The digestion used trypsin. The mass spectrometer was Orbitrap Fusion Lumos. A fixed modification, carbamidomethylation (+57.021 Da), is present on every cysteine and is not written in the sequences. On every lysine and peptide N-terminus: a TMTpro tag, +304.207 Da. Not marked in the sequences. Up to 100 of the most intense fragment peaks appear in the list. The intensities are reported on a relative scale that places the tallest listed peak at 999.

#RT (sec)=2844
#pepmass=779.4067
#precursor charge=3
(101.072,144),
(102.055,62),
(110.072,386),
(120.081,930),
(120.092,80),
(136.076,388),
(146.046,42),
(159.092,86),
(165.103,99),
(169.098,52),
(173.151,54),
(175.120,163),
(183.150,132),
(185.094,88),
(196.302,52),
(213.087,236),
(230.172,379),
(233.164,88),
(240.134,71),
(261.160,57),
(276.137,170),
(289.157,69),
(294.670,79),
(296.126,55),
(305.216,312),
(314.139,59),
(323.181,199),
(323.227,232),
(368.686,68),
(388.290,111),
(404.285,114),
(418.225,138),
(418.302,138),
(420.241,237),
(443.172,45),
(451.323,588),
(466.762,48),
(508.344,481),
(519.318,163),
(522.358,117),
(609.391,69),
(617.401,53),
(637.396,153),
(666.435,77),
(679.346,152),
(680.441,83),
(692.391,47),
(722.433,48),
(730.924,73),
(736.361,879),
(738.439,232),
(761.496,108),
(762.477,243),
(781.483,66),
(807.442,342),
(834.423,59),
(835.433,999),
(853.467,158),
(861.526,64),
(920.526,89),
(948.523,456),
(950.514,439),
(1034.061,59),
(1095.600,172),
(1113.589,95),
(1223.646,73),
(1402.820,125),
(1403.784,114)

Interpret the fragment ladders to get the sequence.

Given a precursor m/z of 779.4067 and a charge of 3+, the neutral mass equals 2335.198 Da.

y series, C-terminal end first, starting from the mass of water plus a proton (19.018):
y1 451.323: +432.305 = K(+304.21)
y2 508.344: +57.021 = G
y3 637.396: +129.052 = E
y4 738.439: +101.043 = T
y5 853.467: +115.028 = D
y6 950.514: +97.047 = P
y7 1113.589: +163.075 = Y
From the final y ion to the whole peptide (MH+): 1222.62 = an unread stretch

From the N-terminus, the b series, with one proton (1.007) as its origin:
b1 420.241: +419.234 = D with the terminal +304.21
b2 519.318: +99.077 = V
b3 679.346: +160.028 = C(+57.02)
b4 736.361: +57.015 = G
b5 835.433: +99.072 = V
b6 948.523: +113.090 = L/I
b7 1095.600: +147.077 = F
b8 1223.646: +128.046 = Q

The spectrum is assigned to DVCGVLFQYPDTEGK, calculated mass 2335.202 Da. Telling L from I takes more than these masses.

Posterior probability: 0.90
Annotation: 451.323 = y1, 508.344 = y2, 637.396 = y3, 738.439 = y4, 853.467 = y5, 950.514 = y6, 1113.589 = y7, 420.241 = b1, 519.318 = b2, 679.346 = b3, 736.361 = b4, 835.433 = b5, 948.523 = b6, 1095.600 = b7, 1223.646 = b8, 418.225 = y5-H2O 2+, 466.762 = y6-H2O 2+, 807.442 = a5, 920.526 = a6, 185.094 = PD-CO internal, 213.087 = PD internal, 261.160 = LF internal, 276.137 = FQ internal, 296.126 = PDT-H2O internal, 314.139 = PDT internal, 101.072 = immonium Q, 102.055 = immonium E, 120.081 = immonium F, 136.076 = immonium Y, 305.216 = tag ion